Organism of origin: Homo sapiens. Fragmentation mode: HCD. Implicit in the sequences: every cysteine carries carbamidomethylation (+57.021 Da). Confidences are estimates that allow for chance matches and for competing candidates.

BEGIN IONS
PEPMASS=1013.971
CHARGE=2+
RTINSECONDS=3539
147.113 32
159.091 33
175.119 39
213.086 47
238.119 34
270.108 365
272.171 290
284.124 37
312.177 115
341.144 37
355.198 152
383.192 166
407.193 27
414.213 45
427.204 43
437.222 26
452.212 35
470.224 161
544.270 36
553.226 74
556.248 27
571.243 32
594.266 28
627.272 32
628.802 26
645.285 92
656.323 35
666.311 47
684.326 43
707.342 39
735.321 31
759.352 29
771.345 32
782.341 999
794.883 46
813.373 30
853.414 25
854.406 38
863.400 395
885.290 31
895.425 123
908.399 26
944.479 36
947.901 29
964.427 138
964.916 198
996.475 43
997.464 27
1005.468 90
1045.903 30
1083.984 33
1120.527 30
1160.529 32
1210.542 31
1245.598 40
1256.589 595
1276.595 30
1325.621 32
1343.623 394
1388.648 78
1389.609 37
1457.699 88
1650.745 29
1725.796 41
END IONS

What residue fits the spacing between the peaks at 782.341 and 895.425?
The interval measures 113.084 and matches leucine or isoleucine (L/I), residue mass 113.084.

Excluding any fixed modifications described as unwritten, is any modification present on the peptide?
Modifications to report: none.

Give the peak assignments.
312.18 (y2 +RH), 427.20 (y3 +D), 556.25 (y4 +E), 782.34 (y6 +PE), 895.43 (y7 +I), 996.48 (y8 +T), 1256.59 (y10 +PY), 628.80 (y10^2), 1343.62 (y11 +S), 1725.80 (y15), 863.40 (y15^2), 684.33 (b7), 771.35 (b8 +S), 1245.60 (b12), 1325.62 (y11-H2O), 854.41 (y15-H2O^2), 213.09 (b2-H2O), 284.12 (b3-H2O), 553.23 (b6-H2O), 666.31 (b7-H2O), 656.32 (a7), 1005.47 (p-NH3^2), 270.11 (internal-PGD), 341.14 (internal-APGD), 383.19 (internal-PGDI), 470.22 (internal-PGDIS), 627.27 (internal-PEEDR)

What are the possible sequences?
ETAPGDISPYTIPEEDRH (0.99)

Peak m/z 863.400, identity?
Ion: y15^2. m/z: 863.400. Corresponds to the last 15 residues (PGDISPYTIPEEDRH), charge 2+.